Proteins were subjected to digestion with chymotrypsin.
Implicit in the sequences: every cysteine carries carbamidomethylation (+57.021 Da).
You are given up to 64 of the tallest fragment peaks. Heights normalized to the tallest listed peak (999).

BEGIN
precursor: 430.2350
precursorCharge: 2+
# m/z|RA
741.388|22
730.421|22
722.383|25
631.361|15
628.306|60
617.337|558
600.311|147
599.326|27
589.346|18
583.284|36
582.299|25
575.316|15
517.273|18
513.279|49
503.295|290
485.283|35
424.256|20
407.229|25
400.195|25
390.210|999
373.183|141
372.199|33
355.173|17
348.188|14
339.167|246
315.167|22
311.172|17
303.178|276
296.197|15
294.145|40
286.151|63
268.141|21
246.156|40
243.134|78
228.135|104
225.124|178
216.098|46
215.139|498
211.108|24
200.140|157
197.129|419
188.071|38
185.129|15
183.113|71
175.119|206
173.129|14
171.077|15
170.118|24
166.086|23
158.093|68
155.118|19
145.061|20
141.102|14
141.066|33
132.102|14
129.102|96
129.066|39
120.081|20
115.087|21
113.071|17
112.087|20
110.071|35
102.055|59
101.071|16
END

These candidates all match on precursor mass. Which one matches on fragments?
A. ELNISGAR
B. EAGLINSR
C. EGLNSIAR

Candidate A: ELNISGAR.

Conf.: confident, 99%
Peak labels: 101.071 -> int(GA-28); 102.055 -> a1; 112.087 -> imm(R-17); 129.066 -> int(GA); 145.061 -> int(SG); 158.093 -> y1-17; 175.119 -> y1; 200.140 -> int(LN-28); 215.139 -> a2; 216.098 -> int(SGA); 225.124 -> b2-18; 228.135 -> int(LN); 243.134 -> b2; 246.156 -> y2; 286.151 -> y3-17; 303.178 -> y3; 315.167 -> int(NIS); 339.167 -> b3-18; 372.199 -> y4-18; 373.183 -> y4-17; 390.210 -> y4; 485.283 -> y5-18; 503.295 -> y5; 599.326 -> y6-18; 600.311 -> y6-17; 617.337 -> y6; 730.421 -> y7